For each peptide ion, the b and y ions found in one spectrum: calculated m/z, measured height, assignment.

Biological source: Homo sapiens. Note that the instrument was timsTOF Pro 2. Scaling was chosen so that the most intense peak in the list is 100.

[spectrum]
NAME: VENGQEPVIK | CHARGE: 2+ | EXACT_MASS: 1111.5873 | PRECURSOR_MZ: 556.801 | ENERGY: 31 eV
mz	rel. int.	label
229.118	40.8	b2
260.197	41.4	y2
343.161	41.4	b3
400.183	33.0	b4
456.318	100.0	y4
585.361	40.8	y5
657.284	39.8	b6
713.419	52.3	y6
754.337	35.6	b7
770.441	65.4	y7
853.405	30.9	b8
884.484	61.3	y8
966.489	27.2	b9
1013.526	30.4	y9

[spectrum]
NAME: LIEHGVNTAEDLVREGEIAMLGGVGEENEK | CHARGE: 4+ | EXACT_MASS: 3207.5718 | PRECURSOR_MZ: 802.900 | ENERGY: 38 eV
mz	rel. int.	label
390.198	42.9	y3
468.251	27.3	b9²⁺
516.254	37.2	y10²⁺
519.241	19.6	y4
550.298	26.4	b5
581.774	39.2	y11²⁺
590.286	21.3	b11²⁺
648.284	28.7	y5
649.367	27.6	b6
696.362	77.5	b13²⁺
705.305	29.5	y6
804.373	12.2	y7
861.395	31.2	y8
864.457	23.6	b8
918.416	100.0	y9
931.966	39.2	b17²⁺
935.495	9.7	b9
958.973	26.4	y18²⁺
988.508	50.8	b18²⁺
1015.515	23.9	y19²⁺
1024.026	55.1	b19²⁺
1031.500	14.5	y10
1089.547	57.4	b20²⁺
1137.550	20.7	y21²⁺
1146.089	46.6	b21²⁺
1162.541	15.1	y11
1174.599	21.3	b22²⁺
1179.564	17.3	b11
1203.110	17.6	b23²⁺
1223.592	15.9	y23²⁺
1252.644	25.0	b24²⁺
1292.648	15.9	b12
1391.717	14.8	b13

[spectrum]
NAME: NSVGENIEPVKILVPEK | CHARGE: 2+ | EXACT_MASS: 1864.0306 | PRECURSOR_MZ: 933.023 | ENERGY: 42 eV
mz	rel. int.	label
276.155	100.0	y2
373.208	60.6	y3
472.277	18.1	y4
487.215	79.5	b5
601.258	66.2	b6
698.445	68.5	y6
843.384	57.5	b8
1022.661	46.5	y9
1151.703	46.5	y10
1492.837	43.3	b14

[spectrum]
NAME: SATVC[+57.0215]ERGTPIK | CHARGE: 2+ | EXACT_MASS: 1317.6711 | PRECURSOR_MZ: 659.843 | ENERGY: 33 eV
mz	rel. int.	label
260.124	79.2	b3
357.250	100.0	y3
800.462	47.8	y7
960.493	95.7	y8
962.436	60.9	b9
1059.562	30.4	y9
1172.573	94.8	b11

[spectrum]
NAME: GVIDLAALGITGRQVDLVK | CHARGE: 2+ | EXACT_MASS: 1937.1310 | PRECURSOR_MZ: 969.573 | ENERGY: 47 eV
mz	rel. int.	label
270.181	100.0	b3
359.265	48.8	y3
474.292	63.6	y4
498.292	61.7	b5
569.329	49.4	b6
573.361	33.3	y5
640.366	61.1	b7
701.419	30.9	y6
753.451	40.7	b8
810.472	30.9	b9
914.542	30.2	y8
923.556	40.7	b10
1015.589	34.6	y9
1128.674	45.1	y10
1185.695	19.8	y11
1298.779	39.5	y12
1365.785	31.5	b14
1369.816	43.2	y13
1464.853	36.4	b15
1579.880	5.6	b16
1692.964	29.0	b17

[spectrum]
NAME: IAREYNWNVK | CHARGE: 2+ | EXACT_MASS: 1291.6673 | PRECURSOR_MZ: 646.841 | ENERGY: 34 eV
mz	rel. int.	label
633.336	97.5	b5
747.378	54.3	b6
933.458	25.9	b7
952.452	98.8	y7
1047.501	100.0	b8
1146.569	49.4	b9

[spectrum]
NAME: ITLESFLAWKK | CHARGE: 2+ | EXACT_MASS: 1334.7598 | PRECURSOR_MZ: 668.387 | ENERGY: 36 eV
mz	rel. int.	label
275.208	54.0	y2
457.266	47.0	b4
461.287	39.6	y3
532.324	76.2	y4
544.298	24.8	b5
645.408	62.4	y5
691.366	28.7	b6
792.477	21.8	y6
804.450	33.7	b7
875.487	41.6	b8
879.509	100.0	y7
1008.551	83.2	y8
1061.567	11.4	b9
1121.635	63.9	y9
1222.683	62.4	y10

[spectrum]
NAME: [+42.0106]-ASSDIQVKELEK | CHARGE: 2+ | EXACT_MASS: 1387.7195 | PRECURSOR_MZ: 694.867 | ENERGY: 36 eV
mz	rel. int.	label
201.087	15.9	b2
276.155	41.4	y2
288.119	25.8	b3
389.239	40.7	y3
403.146	95.2	b4
516.230	7.7	b5
518.282	60.1	y4
644.289	24.9	b6
646.377	61.3	y5
743.357	14.9	b7
745.445	65.0	y6
871.452	7.9	b8
873.504	100.0	y7
986.588	46.6	y8
1000.495	36.2	b9
1101.615	28.1	y9
1113.579	12.6	b10
1188.647	23.5	y10
1242.621	9.0	b11
1275.679	26.1	y11

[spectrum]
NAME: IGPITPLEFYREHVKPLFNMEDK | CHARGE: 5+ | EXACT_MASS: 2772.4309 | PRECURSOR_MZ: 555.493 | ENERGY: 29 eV
mz	rel. int.	label
262.140	19.9	y2
268.166	57.8	b3
381.250	40.7	b4
391.182	53.1	y3
482.297	62.5	b5
497.239	61.1	y8²⁺
522.223	26.1	y4
561.287	65.9	y9²⁺
579.350	56.9	b6
636.266	28.4	y5
692.434	34.6	b7
783.334	52.6	y6
896.418	27.5	y7
903.454	73.4	y14²⁺
976.988	54.1	y15²⁺
993.471	70.2	y8
1041.509	37.5	y16²⁺
1098.051	25.6	y17²⁺
1121.566	100.0	y9
1146.578	43.6	y18²⁺
1220.634	5.2	y10

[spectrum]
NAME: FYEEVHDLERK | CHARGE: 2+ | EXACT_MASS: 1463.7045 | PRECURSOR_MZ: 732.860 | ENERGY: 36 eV
mz	rel. int.	label
303.214	16.5	y2
311.139	34.5	b2
432.257	16.3	y3
440.182	31.9	b3
545.341	23.0	y4
569.224	100.0	b4
660.367	27.2	y5
668.293	9.1	b5
797.426	86.1	y6
805.352	13.5	b6
896.495	58.9	y7
920.378	29.0	b7
1025.537	45.1	y8
1033.463	11.1	b8
1154.580	39.4	y9
1162.505	9.4	b9
1318.606	7.0	b10

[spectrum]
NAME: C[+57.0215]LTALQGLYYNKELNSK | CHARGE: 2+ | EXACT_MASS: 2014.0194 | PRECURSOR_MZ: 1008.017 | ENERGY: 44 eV
mz	rel. int.	label
348.188	100.0	y3
446.207	17.9	b4
461.272	77.8	y4
832.452	66.7	y7
995.516	80.3	y8
1158.579	36.7	y9
1328.684	30.8	y11

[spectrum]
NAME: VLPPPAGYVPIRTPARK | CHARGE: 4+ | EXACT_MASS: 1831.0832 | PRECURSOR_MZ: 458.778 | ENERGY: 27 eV
mz	rel. int.	label
421.272	33.6	y7²⁺
469.798	100.0	y8²⁺
471.304	26.8	y4
504.318	20.5	b5
575.355	25.6	b6
600.864	30.2	y10²⁺
629.375	25.6	y11²⁺
632.377	16.0	b7
664.893	27.3	y12²⁺
713.420	21.7	y13²⁺
761.946	27.9	y14²⁺
795.440	12.5	b8

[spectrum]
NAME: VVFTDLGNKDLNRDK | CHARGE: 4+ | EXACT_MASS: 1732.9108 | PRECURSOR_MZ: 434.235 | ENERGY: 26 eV
mz	rel. int.	label
501.770	92.5	y8²⁺
530.281	90.7	y9²⁺
532.284	59.6	y4
586.823	45.3	y10²⁺
644.336	55.3	y11²⁺
645.368	32.9	y5
694.860	100.0	y12²⁺
760.395	46.0	y6
1059.554	33.5	y9